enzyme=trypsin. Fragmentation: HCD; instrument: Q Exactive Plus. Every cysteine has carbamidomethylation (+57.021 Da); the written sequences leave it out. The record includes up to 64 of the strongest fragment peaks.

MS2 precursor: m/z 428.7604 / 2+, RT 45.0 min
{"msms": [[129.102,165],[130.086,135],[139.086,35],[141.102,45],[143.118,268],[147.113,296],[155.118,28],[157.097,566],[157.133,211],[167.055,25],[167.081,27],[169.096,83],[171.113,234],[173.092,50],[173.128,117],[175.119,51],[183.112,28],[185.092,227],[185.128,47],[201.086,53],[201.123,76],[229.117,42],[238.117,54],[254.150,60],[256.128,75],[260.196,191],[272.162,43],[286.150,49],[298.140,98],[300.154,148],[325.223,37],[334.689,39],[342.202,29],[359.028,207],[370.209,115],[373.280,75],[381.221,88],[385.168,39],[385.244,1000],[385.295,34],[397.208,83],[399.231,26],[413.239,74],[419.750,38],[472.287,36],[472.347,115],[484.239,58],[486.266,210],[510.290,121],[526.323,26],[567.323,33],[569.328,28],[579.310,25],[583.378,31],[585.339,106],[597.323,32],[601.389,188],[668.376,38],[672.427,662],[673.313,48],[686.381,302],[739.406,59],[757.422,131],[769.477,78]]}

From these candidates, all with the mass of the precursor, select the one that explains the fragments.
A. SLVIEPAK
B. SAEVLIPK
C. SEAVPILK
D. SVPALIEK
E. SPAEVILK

Answer: E
In terms of matched b and y ions, the counts are 4 for A, 3 for B, 7 for C, 3 for D and 13 for E.

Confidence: 99%
Peak annotations: y1-18 at 129.102, y1-17 at 130.086, internal-PA-28 at 141.102, y1 at 147.113, a2 at 157.097, b2-18 at 167.081, internal-PA at 169.096, internal-AE-28 at 173.092, b2 at 185.092, internal-AE at 201.086, internal-EV-28 at 201.123, internal-EV at 229.117, b3-18 at 238.117, b3 at 256.128, y2 at 260.196, internal-PAE at 298.140, internal-AEV at 300.154, internal-EVI at 342.202, y3 at 373.280, b4 at 385.168, y7^2 at 385.244, internal-PAEV at 397.208, internal-AEVI at 413.239, precursor-18^2 at 419.750, y4 at 472.347, b5 at 484.239, internal-PAEVI at 510.290, a6 at 569.328, b6-18 at 579.310, y5-18 at 583.378, b6 at 597.323, y5 at 601.389, y6 at 672.427, y7 at 769.477